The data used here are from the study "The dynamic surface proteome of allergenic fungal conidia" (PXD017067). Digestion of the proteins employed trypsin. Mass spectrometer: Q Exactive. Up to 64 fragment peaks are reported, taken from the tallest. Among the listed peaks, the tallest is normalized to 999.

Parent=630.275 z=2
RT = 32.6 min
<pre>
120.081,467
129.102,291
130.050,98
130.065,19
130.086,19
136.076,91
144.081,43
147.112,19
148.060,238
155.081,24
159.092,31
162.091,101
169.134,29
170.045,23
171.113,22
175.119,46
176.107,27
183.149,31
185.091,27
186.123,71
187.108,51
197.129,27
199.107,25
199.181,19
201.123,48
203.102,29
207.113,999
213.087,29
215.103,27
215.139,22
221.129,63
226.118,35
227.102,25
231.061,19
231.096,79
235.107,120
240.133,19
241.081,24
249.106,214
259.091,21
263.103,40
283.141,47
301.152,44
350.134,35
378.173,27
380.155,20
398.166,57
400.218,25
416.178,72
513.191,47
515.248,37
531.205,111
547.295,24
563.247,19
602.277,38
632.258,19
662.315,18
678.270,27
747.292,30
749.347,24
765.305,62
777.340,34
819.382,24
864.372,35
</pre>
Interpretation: SFDDGKDVFTE (0.99)
PTMs: none; Formula: C55H78N12O22; Calculated mass: 1258.5354 Da; Neutral mass: 1258.535 Da; Specificity: one end was not made by the enzyme; Stretches of unproven order: S1-F2, D4-D7
Ions assigned: 207.113 (a2) | 120.081 (immonium F) | 148.060 (y1) | 249.106 (y2) | 235.107 (b2) | 130.050 (y1-18) | 231.096 (y2-18) | 416.178 (int DDGK) | 186.123 (int GK) | 765.305 (b7) | 187.108 (int DV-28) | 301.152 (int DGK) | 263.103 (int FD) | 350.134 (b3) | 864.372 (b8) | 747.292 (b7-18) | 215.103 (int DV) | 400.218 (int GKDV) | 231.061 (int DD)